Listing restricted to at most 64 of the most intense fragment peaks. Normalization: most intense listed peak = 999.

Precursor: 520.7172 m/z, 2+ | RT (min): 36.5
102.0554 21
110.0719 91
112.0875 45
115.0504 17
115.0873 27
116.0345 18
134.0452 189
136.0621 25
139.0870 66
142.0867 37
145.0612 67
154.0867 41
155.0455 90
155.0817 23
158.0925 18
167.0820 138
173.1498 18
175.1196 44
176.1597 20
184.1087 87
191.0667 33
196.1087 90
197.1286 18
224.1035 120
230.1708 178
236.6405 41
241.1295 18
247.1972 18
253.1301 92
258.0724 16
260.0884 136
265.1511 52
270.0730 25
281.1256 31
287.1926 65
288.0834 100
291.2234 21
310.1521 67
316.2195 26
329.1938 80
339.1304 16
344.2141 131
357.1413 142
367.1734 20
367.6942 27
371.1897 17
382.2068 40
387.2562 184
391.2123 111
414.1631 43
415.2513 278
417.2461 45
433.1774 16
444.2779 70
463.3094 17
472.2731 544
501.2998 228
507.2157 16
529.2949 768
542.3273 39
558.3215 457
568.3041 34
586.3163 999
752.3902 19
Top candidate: [+229.1629]-GGAGGGPS[+79.9663]GD (secure)
Mods: a TMT 6/10/11-plex tag on the N-terminus and phosphorylation on S8; Calculated mass: 1039.4175 Da; Backbone bonds with an ion: 8 of 9; Residues whose order the peaks leave open: P7-S8
Fragment matches: internal-GG (115.0504); y1-H2O+ (116.0345); y1+ (134.0452); internal-GP (155.0817); y2+ (191.0667); intact tag (230.1708); y3-H3PO4+ (260.0884); b1+ (287.1926); a2+ (316.2195); b2+ (344.2141); y4-H3PO4+ (357.1413); a3+ (387.2562); y5-H3PO4+ (414.1631); b3+ (415.2513); a4+ (444.2779); b4+ (472.2731); a5+ (501.2998); b5+ (529.2949); a6+ (558.3215); b6-H2O+ (568.3041); b6+ (586.3163); b8-H3PO4+ (752.3902)

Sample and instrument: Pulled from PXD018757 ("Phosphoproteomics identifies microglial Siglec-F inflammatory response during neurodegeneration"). The sample was obtained from Mus musculus. Urea lysis, trypsin digestion, TMT 6/10-plex labelling, pTyr IP plus IMAC, pSer/pThr motif IP, high-pH fractionation, Fe-NTA; nanoLC-MS/MS on Q Exactive Plus/HF-X Orbitrap, HCD. Sample conditions: method: TMT labelled, phosphopeptide enrichment, LC-MS/MS. Protease used: trypsin. Fragmentation mode: HCD.